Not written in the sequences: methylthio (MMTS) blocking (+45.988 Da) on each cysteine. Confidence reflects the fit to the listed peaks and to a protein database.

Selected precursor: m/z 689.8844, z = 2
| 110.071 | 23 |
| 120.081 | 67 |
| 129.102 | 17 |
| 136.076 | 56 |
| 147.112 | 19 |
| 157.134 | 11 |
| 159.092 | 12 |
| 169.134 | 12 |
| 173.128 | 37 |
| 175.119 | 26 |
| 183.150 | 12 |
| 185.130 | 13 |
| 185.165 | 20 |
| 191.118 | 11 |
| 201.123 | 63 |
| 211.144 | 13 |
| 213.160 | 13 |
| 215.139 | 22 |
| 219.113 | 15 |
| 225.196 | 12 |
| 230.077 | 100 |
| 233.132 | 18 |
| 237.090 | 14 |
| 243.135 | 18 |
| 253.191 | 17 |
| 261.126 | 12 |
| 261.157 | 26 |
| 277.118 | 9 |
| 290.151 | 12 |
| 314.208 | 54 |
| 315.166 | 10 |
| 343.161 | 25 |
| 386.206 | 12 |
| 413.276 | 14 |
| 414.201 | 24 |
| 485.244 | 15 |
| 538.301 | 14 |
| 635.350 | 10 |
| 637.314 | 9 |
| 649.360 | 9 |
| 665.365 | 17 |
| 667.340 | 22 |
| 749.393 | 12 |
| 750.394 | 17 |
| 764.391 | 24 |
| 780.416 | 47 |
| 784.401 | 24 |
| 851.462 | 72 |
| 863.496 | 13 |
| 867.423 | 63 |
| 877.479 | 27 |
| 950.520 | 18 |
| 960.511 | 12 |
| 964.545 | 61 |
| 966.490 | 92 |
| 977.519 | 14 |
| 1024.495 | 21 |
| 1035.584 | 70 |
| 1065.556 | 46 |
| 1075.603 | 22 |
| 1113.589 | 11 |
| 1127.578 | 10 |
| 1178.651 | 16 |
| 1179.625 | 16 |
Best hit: SLLVVSDLFTER
Match confidence: near certain, 99%
Modifications: none | Elemental formula: C62H103N15O20 | Error: +2.8 ppm | Species: Rattus norvegicus | Neutral mass: 1377.754 Da | Residues whose order the peaks leave open: S1-L2, S6-D7, L8-T10
Interpreted peaks:
- 175.119: y(1)
- 665.365: y(5)
- 867.423: y(7)
- 966.490: y(8)
- 1065.556: y(9)
- 1178.651: y(10)
- 201.123: b(2)
- 314.208: b(3)
- 413.276: b(4)
- 1075.603: b(10)
- 173.128: a(2)
- 120.081: F immonium

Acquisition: Organism: Rattus norvegicus. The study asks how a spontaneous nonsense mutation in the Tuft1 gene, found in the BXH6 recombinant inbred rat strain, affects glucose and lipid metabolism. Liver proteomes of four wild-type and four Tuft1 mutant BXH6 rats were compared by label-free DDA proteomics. Recorded for this sample: strain: BXH6 recombinant inbred; material: liver; genotype: Tuft1 nonsense mutant. The enzyme used for digestion was trypsin. The measurements used Orbitrap Exploris 480 as the mass spectrometer and HCD for fragmentation.